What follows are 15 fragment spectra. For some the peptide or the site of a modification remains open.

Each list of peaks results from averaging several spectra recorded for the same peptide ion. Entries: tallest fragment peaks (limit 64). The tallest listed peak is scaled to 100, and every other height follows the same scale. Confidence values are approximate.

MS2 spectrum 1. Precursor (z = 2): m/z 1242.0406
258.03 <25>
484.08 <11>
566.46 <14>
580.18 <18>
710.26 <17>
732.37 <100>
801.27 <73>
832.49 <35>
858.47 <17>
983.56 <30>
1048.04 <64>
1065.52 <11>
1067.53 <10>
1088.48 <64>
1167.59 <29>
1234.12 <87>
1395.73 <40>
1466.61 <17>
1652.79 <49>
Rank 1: [+42.0106]-SQDQENGGTNGQHAADVMEVEPK (very likely)
Backbone bonds with an ion: 7 of 22
Ions assigned: 732.37 (y_6), 1088.48 (y_10), 258.03 (b_2), 801.27 (b_7), 858.47 (b_8), 1395.73 (b_13), 1466.61 (b_14), 1652.79 (b_16), 484.08 (b_4-NH3)

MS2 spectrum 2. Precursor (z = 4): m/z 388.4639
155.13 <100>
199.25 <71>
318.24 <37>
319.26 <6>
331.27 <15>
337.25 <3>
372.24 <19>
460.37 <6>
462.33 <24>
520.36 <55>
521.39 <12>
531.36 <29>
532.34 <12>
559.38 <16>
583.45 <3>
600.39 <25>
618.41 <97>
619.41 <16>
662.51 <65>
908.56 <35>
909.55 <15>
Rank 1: VLYPGLPGHPHHAR (toss-up)
Ions assigned: 520.36 (y_4), 908.56 (y_8), 600.39 (y_5-NH3), 521.39 (y_4 isotope), 909.55 (y_8 isotope)

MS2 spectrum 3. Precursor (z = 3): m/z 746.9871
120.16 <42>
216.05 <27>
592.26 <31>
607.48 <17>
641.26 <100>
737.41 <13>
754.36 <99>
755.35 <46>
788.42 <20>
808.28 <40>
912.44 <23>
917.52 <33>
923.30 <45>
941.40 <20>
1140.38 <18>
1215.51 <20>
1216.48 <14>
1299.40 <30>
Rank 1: RSPNWIWC[+57.0215]DTDDTSTDNR (very likely)
Backbone bonds with an ion: 7 of 17
Ions assigned: 592.26 (y_5), 808.28 (y_7), 923.30 (y_8), 1299.40 (y_11), 641.26 (b_5), 754.36 (b_6), 1215.51 (b_9), 737.41 (b_6-NH3), 216.05 (a_2), 912.44 (a_7), 755.35 (b_6 isotope), 1216.48 (b_9 isotope)

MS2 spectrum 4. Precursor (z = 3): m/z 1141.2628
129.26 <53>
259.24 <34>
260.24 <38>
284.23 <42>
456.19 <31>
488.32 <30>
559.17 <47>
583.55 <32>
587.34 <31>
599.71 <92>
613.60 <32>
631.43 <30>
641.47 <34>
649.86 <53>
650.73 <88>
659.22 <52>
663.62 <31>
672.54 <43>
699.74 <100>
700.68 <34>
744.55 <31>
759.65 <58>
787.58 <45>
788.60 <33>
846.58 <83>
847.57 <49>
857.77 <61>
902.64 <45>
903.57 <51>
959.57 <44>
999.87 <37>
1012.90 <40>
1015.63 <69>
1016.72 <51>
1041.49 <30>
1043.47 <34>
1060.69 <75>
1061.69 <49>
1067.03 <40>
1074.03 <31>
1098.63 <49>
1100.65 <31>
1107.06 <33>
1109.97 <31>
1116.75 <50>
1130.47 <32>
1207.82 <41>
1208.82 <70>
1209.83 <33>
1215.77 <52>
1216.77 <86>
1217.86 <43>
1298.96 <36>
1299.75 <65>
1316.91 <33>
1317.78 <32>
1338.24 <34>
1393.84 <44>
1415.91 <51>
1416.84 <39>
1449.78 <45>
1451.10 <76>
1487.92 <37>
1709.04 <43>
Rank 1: RFALLADDLTVTVAN[+0.9840]IEEGGQFTISGAEEILK (likely); RFALLADDLTVTVANIEEGGQ[+0.9840]FTISGAEEILK (long shot)
The site of the modification is ambiguous.
Ions assigned, taking the likeliest candidate: 260.24 (y_2), 631.43 (y_5), 759.65 (y_7), 846.58 (y_8), 959.57 (y_9), 1060.69 (y_10), 1207.82 (y_11), 1449.78 (y_14), 488.32 (b_4), 672.54 (b_6), 787.58 (b_7), 902.64 (b_8), 1116.75 (b_10), 559.17 (b_10++), 1215.77 (b_11), 1316.91 (b_12), 659.22 (b_12++), 1415.91 (b_13), 129.26 (a_1 or y_1-H2O), 1015.63 (b_9 or b_19++), 847.57 (y_8 isotope), 1061.69 (y_10 isotope), 1317.78 (b_12 isotope), 1416.84 (b_13 isotope)

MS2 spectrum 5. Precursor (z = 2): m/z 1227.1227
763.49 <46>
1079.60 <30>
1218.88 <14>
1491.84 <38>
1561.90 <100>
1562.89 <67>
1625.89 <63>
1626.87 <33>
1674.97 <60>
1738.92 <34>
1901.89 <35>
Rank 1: VPNQLYLAM[+15.9949]DTLADEFGIGTLR (toss-up)
Ions assigned: 763.49 (y_7), 1625.89 (y_15), 1738.92 (y_16), 1901.89 (y_17), 1561.90 (b_14), 1562.89 (b_14 isotope), 1626.87 (y_15 isotope)

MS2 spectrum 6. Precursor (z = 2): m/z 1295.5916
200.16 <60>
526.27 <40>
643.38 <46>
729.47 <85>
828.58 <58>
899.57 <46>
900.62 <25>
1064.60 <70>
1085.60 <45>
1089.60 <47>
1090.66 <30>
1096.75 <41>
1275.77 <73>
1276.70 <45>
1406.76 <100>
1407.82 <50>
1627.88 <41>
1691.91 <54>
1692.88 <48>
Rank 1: VEAQQSQQADVMDANM[+15.9949]VQEEVPK (very likely)
Backbone bonds with an ion: 8 of 22
Ions assigned: 729.47 (y_6), 828.58 (y_7), 1089.60 (y_9), 1275.77 (y_11), 1406.76 (y_12), 1691.91 (y_15), 643.38 (b_6), 899.57 (b_8), 1085.60 (b_10), 900.62 (b_8 isotope), 1090.66 (y_9 isotope), 1276.70 (y_11 isotope), 1407.82 (y_12 isotope), 1692.88 (y_15 isotope)

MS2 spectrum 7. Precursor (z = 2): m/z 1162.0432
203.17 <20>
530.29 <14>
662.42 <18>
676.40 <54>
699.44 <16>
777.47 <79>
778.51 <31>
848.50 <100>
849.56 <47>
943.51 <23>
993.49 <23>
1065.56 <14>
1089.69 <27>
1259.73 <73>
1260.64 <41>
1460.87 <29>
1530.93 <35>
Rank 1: VMAM[+15.9949]ESQAEALGQLATDDLEGK (toss-up); VM[+15.9949]AMESQAEALGQLATDDLEGK (long shot)
The site of the modification is ambiguous.
Ions assigned, taking the likeliest candidate: 676.40 (y_6), 777.47 (y_7), 848.50 (y_8), 1089.69 (y_10), 1259.73 (y_12), 1530.93 (y_15), 993.49 (b_9), 943.51 (y_9-H2O), 203.17 (a_2), 778.51 (y_7 isotope), 849.56 (y_8 isotope), 1260.64 (y_12 isotope)

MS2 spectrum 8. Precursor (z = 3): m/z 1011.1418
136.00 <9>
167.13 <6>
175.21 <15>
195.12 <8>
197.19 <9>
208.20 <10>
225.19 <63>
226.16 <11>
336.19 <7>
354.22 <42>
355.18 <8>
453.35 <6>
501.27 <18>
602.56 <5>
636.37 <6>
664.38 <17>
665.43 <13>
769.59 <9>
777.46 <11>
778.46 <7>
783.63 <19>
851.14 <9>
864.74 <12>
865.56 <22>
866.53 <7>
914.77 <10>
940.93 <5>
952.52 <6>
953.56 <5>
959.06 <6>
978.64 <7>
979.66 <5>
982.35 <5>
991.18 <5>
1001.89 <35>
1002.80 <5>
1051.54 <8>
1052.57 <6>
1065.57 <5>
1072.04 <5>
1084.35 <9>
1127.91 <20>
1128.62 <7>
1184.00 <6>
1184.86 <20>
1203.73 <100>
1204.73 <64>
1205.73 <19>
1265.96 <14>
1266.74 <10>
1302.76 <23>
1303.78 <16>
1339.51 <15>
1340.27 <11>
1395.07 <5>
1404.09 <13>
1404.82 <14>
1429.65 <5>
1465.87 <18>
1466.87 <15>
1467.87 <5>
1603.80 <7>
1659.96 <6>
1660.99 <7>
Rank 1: SHEFYISGESYAGHYVPQ[+0.9840]LAELVYDR (near certain)
Backbone bonds with an ion: 15 of 25
Ions assigned: 175.21 (y_1), 453.35 (y_3), 665.43 (y_5), 865.56 (y_7), 978.64 (y_8), 1204.73 (y_10), 1303.78 (y_11), 1466.87 (y_12), 1603.80 (y_13), 1660.99 (y_14), 1127.91 (y_20++), 1184.86 (y_21++), 1265.96 (y_22++), 1339.51 (y_23++), 1404.09 (y_24++), 225.19 (b_2), 354.22 (b_3), 501.27 (b_4), 664.38 (b_5), 777.46 (b_6), 783.63 (b_14++), 864.74 (b_15++), 914.77 (b_16++), 1084.35 (b_19++), 1184.00 (b_21++), 208.20 (b_2-NH3), 336.19 (b_3-H2O), 197.19 (a_2), 636.37 (a_5), 355.18 (b_3 isotope), 778.46 (b_6 isotope), 979.66 (y_8 isotope), 1205.73 (y_10 isotope), 1467.87 (y_12 isotope)

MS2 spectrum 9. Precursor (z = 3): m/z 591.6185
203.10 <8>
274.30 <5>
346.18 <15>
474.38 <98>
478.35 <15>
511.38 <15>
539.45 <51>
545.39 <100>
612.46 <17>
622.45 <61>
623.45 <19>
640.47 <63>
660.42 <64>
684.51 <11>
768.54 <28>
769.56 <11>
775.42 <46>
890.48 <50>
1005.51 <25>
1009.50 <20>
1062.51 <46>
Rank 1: RPLTATAGDDDDAGLER (near certain)
Backbone bonds with an ion: 9 of 16
Ions assigned: 474.38 (y_4), 545.39 (y_5), 660.42 (y_6), 775.42 (y_7), 890.48 (y_8), 1005.51 (y_9), 1062.51 (y_10), 539.45 (b_5), 640.47 (b_6), 768.54 (b_8), 622.45 (b_6-H2O), 511.38 (a_5), 612.46 (a_6), 769.56 (b_8 isotope)

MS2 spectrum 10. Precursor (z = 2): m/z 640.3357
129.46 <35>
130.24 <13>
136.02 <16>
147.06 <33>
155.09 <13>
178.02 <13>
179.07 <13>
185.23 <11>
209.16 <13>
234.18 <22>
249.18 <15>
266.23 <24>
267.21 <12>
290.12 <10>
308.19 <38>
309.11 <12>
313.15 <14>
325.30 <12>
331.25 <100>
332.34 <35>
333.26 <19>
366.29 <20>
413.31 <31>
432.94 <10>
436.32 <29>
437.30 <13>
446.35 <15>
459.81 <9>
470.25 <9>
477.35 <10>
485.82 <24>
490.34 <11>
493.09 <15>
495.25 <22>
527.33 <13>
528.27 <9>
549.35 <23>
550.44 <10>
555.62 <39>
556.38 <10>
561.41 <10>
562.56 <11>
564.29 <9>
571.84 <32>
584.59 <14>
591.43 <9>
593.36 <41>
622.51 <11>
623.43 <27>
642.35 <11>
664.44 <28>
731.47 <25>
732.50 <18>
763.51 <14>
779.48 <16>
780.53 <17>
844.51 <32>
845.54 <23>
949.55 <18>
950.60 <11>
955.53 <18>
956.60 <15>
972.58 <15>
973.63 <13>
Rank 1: VAHQLGLDDPSK (near certain)
Backbone bonds with an ion: 9 of 11
Ions assigned: 147.06 (y_1), 234.18 (y_2), 331.25 (y_3), 446.35 (y_4), 561.41 (y_5), 731.47 (y_7), 366.29 (y_7++), 844.51 (y_8), 972.58 (y_9), 555.62 (y_10++), 308.19 (b_3), 436.32 (b_4), 549.35 (b_5), 949.55 (b_9), 955.53 (y_9-NH3), 290.12 (b_3-H2O), 550.44 (b_5 isotope), 950.60 (b_9 isotope)

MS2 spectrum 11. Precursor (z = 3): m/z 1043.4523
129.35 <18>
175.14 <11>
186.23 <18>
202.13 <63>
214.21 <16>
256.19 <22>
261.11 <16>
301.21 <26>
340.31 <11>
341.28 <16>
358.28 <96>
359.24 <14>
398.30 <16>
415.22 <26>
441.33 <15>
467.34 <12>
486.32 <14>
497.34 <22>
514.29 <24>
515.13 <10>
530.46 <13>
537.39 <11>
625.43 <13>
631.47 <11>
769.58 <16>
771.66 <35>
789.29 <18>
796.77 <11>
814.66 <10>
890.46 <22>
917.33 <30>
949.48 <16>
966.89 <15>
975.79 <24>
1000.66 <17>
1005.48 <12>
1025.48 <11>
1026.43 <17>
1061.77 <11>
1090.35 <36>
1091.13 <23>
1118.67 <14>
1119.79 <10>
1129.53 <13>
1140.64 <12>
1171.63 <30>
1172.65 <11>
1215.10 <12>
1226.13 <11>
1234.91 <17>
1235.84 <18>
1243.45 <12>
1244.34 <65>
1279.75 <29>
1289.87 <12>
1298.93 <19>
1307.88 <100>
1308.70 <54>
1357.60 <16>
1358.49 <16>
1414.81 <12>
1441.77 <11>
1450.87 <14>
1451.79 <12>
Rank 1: SNVNVGAGSYGGDEAN[+0.9840]GHGEHLDTSATGDPNK (near certain)
Backbone bonds with an ion: 15 of 31
Ions assigned: 261.11 (y_2), 358.28 (y_3), 631.47 (y_6), 789.29 (y_8), 890.46 (y_9), 1005.48 (y_10), 1118.67 (y_11), 1441.77 (y_14), 1090.35 (y_22++), 1244.34 (y_25++), 1279.75 (y_26++), 1307.88 (y_27++), 1357.60 (y_28++), 1414.81 (y_29++), 202.13 (b_2), 301.21 (b_3), 415.22 (b_4), 514.29 (b_5), 949.48 (b_10), 340.31 (y_3-H2O), 398.30 (b_4-NH3), 497.34 (b_5-NH3), 486.32 (a_5), 359.24 (y_3 isotope), 515.13 (b_5 isotope), 1119.79 (y_11 isotope)

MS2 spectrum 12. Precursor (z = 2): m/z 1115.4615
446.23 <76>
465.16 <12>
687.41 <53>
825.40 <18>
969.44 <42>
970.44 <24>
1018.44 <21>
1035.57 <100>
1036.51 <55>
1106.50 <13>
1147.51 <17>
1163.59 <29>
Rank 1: TPVGGAQENDQPNHGS[+79.9663]DAEAR (very likely)
Backbone bonds with an ion: 2 of 20
Ions assigned: 446.23 (y_4), 969.44 (b_10), 687.41 (y_7-H3PO4), 1018.44 (y_9-H2O), 1035.57 (y_10-H3PO4), 1163.59 (y_11-H3PO4), 825.40 (y_15-H3PO4++), 465.16 (b_6-H2O), 1106.50 (precursor-H2O++), 970.44 (b_10 isotope)

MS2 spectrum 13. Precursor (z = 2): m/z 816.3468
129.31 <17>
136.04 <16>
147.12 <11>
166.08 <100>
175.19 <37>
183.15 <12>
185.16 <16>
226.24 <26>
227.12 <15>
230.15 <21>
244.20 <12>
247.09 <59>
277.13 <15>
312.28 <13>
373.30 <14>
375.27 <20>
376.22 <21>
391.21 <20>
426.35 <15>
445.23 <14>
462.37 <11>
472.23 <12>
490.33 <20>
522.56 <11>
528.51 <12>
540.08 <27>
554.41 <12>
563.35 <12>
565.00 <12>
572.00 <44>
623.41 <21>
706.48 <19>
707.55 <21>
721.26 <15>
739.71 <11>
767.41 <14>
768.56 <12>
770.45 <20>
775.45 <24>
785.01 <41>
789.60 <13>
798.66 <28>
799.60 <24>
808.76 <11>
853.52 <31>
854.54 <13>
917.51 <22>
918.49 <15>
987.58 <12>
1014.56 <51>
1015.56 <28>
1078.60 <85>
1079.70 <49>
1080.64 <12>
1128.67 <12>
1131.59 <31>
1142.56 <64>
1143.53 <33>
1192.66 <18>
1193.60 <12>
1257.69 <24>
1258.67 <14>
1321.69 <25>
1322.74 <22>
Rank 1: VM[+15.9949]ENPQFM[+15.9949]TM[+15.9949]AER (near certain)
Backbone bonds with an ion: 8 of 12
Ions assigned: 175.19 (y_1), 375.27 (y_3), 623.41 (y_5), 770.45 (y_6), 917.51 (y_7), 1142.56 (y_9), 572.00 (y_9++), 247.09 (b_2), 376.22 (b_3), 490.33 (b_4), 1257.69 (b_10), 472.23 (b_4-H2O), 462.37 (a_4), 918.49 (y_7 isotope), 1143.53 (y_9 isotope), 1258.67 (b_10 isotope)

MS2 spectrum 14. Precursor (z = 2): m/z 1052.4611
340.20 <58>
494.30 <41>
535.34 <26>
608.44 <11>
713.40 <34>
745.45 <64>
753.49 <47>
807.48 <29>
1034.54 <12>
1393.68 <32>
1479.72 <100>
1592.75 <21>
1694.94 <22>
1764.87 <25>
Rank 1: SDHATLSGSEQMDQSHFAR (toss-up)
Ions assigned: 745.45 (y_6), 1479.72 (y_13), 1592.75 (y_14), 1764.87 (y_16), 340.20 (b_3), 494.30 (b_5-H2O)

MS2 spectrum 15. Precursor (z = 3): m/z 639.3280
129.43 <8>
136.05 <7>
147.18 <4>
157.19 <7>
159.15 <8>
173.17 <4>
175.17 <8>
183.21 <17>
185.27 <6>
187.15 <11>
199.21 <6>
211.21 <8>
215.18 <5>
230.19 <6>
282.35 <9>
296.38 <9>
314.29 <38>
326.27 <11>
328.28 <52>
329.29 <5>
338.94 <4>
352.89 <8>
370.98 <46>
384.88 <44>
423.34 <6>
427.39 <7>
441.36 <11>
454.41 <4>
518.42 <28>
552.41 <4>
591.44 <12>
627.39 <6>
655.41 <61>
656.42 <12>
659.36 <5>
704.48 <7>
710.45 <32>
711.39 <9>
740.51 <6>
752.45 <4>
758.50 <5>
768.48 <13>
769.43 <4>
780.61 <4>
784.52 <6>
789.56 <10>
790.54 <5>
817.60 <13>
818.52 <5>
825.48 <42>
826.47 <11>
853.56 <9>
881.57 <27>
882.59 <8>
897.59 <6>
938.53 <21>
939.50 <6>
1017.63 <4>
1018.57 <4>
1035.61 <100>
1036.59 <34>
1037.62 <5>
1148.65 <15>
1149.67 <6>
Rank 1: RVDM[+15.9949]HLLPLDASEFTR (near certain)
Backbone bonds with an ion: 9 of 15
Ions assigned: 175.17 (y_1), 423.34 (y_3), 552.41 (y_4), 710.45 (y_6), 825.48 (y_7), 938.53 (y_8), 1035.61 (y_9), 1148.65 (y_10), 655.41 (b_5), 328.28 (b_5++), 768.48 (b_6), 384.88 (b_6++), 881.57 (b_7), 441.36 (b_7++), 157.19 (y_1-H2O), 1017.63 (y_9-H2O), 627.39 (a_5), 740.51 (a_6), 853.56 (a_7), 518.42 (b_4 or y_9++), 656.42 (b_5 isotope), 711.39 (y_6 isotope), 769.43 (b_6 isotope), 826.47 (y_7 isotope), 882.59 (b_7 isotope), 939.50 (y_8 isotope), 1036.59 (y_9 isotope), 1149.67 (y_10 isotope)

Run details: In terms of species, the sample is from Zea mays. Fragmented by HCD. Fragment tolerance: 0.5 m/z.